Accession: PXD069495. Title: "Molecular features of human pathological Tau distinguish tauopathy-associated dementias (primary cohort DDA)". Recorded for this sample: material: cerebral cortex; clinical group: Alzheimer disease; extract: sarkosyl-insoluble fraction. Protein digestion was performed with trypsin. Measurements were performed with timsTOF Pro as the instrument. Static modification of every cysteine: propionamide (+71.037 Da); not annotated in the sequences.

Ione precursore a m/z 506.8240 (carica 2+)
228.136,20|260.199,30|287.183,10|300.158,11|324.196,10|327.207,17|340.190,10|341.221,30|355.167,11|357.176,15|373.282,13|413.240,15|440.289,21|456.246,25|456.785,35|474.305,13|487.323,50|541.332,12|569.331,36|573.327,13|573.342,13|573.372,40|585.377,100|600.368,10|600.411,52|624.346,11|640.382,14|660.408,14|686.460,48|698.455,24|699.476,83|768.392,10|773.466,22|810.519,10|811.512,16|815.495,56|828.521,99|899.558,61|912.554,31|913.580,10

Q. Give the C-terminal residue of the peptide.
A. Lysine, written K.

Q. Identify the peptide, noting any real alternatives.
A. LAEVINIIK (99%)

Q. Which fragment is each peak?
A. y2+ (260.199), y3+ (373.282), y4+ (487.323), y5+ (600.411), y6+ (699.476), y7+ (828.521), y8+ (899.558), b4+ (413.240), y7-H2O+ (810.519), int(AEV) (300.158), int(INI) (341.221), int(VINI) (440.289), int(EVIN) (456.246)

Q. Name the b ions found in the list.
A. b4.